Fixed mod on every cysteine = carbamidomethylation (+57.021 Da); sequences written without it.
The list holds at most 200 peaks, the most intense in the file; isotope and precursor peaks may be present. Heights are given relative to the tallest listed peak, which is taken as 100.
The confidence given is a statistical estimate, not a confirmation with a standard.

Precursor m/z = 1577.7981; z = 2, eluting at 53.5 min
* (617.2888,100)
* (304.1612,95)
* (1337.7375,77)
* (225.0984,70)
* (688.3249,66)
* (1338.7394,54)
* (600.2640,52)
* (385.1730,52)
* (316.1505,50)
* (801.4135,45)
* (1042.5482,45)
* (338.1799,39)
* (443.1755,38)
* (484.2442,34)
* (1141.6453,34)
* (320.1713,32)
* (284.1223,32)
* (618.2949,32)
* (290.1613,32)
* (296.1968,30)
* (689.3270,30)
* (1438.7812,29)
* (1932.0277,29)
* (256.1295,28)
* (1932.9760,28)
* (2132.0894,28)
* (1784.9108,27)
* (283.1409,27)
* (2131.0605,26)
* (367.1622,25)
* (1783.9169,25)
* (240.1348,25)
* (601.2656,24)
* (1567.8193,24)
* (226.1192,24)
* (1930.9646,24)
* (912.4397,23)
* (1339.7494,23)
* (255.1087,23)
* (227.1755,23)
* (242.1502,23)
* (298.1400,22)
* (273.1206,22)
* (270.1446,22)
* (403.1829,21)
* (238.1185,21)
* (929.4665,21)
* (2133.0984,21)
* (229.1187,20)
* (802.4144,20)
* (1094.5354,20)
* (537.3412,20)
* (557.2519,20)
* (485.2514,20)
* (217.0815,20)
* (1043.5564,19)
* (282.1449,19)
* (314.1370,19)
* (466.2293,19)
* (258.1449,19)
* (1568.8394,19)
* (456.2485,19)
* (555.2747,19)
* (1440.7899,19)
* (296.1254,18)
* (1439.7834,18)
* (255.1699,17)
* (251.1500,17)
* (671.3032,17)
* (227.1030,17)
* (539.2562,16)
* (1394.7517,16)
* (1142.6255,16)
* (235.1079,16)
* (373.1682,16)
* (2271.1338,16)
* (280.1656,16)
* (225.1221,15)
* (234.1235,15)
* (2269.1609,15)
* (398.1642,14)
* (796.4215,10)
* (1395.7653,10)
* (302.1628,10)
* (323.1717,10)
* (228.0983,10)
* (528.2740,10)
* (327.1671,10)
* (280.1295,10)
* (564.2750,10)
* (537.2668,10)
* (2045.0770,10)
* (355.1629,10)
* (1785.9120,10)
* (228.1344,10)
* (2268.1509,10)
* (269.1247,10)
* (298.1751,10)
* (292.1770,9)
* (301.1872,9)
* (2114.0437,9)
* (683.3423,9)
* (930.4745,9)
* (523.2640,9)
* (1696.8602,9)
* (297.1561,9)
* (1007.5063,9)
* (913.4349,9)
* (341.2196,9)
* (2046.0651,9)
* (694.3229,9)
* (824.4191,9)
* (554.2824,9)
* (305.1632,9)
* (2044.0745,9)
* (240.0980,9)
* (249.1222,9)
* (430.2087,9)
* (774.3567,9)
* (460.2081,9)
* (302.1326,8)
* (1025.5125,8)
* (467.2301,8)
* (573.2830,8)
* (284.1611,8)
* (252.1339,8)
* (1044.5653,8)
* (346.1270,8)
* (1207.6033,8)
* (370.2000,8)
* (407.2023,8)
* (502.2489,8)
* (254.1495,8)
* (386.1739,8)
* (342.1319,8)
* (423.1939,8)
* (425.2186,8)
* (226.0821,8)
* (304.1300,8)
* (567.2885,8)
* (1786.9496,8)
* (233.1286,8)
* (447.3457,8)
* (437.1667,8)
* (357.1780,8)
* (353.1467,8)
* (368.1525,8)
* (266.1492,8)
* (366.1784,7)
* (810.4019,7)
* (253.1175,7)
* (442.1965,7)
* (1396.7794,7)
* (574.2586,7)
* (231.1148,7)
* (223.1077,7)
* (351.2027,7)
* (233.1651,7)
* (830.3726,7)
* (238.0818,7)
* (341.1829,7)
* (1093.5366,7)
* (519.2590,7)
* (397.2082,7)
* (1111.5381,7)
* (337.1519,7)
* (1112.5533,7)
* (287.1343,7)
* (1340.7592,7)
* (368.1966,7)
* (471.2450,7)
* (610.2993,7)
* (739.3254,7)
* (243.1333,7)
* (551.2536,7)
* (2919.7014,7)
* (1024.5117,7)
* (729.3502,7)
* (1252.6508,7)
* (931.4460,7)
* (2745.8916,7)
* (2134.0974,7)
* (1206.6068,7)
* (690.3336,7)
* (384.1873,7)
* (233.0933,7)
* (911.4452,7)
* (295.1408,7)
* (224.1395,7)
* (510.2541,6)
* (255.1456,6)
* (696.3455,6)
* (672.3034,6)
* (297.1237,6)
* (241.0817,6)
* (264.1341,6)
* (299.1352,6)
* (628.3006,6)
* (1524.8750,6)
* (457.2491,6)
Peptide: SLDSVANSIHSLFSEETPVVLQLAPSEER
Estimated confidence: 0.99
Molecular formula: C137H220N36O49; Precursor mass error: -0.4 ppm; Matched intensity: 60%; Backbone bonds with an ion: 21 of 28; Protein match: Renin receptor (ATP6AP2, O75787)
Peaks accounted for: 217.0815 [int(SE)], 225.0984 [int(HS)], 229.1187 [int(LD)], 235.1079 [int(FS)], 238.1185 [int(APS-H2O)], 240.1348 [int(SVA-H2O)], 242.1502 [int(LQ)], 251.1500 [int(IH)], 255.1087 [int(ANS-H2O)], 256.1295 [int(APS)], 258.1449 [int(SVA)], 273.1206 [int(ANS)], 280.1656 [int(TPV-H2O)], 284.1223 [int(DSV-H2O)], 287.1343 [y2-NH3+], 296.1968 [int(PVV)], 298.1400 [b3-H2O+], 298.1751 [int(TPV)], 302.1326 [int(DSV)], 304.1612 [y2+], 305.1632 [y2+ 13C], 316.1505 [b3+], 320.1713 [int(SIH-H2O)], 338.1799 [int(SIH)], 341.2196 [int(VLQ)], 346.1270 [int(SEE)], 373.1682 [int(DSVA)], 385.1730 [b4-H2O+], 386.1739 [b4-H2O+ 13C], 403.1829 [b4+], 443.1755 [int(PSEE)], 484.2442 [b5-H2O+], 485.2514 [int(HSLF)], 502.2489 [b5+], 537.3412 [int(PVVLQ)], 555.2747 [b6-H2O+], 573.2830 [b6+], 600.2640 [y5-NH3+], 601.2656 [y5-NH3+ 13C], 617.2888 [y5+], 618.2949 [y5+ 13C], 671.3032 [y6-NH3+], 672.3034 [y6-NH3+ 13C], 688.3249 [y6+], 689.3270 [y6+ 13C], 690.3336 [y6+ 13C2], 774.3567 [b8+], 801.4135 [y7+], 802.4144 [y7+ 13C], 911.4452 [y8-H2O+], 912.4397 [y8-NH3+], 913.4349 [y8-NH3+ 13C], 929.4665 [y8+], 930.4745 [y8+ 13C], 1007.5063 [b19++], 1024.5117 [b10+], 1025.5125 [y9-NH3+], 1042.5482 [y9+], 1043.5564 [y9+ 13C], 1044.5653 [y9+ 13C2], 1093.5366 [b11-H2O+], 1111.5381 [b11+], 1206.6068 [b12-H2O+], 1207.6033 [b12-NH3+], 1337.7375 [y12+], 1338.7394 [y12+ 13C], 1339.7494 [y12+ 13C2], 1340.7592 [y12+ 13C3], 1438.7812 [y13+], 1439.7834 [y13+ 13C], 1440.7899 [y13+ 13C2], 1567.8193 [y14+], 1696.8602 [y15+], 1783.9169 [y16+], 1784.9108 [y16+ 13C], 1785.9120 [y16+ 13C2], 1930.9646 [y17+], 2044.0745 [y18+], 2045.0770 [y18+ 13C], 2046.0651 [y18+ 13C2], 2114.0437 [y19-NH3+], 2131.0605 [y19+], 2268.1509 [y20+], 2269.1609 [y20+ 13C]

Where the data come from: The origin of the sample is Homo sapiens. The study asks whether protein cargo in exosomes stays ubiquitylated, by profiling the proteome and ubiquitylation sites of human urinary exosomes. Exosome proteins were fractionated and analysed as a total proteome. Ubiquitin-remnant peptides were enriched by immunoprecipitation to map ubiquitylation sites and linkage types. Conditions of this sample: material: urinary exosomes. Tandem mass spectra were obtained by HCD.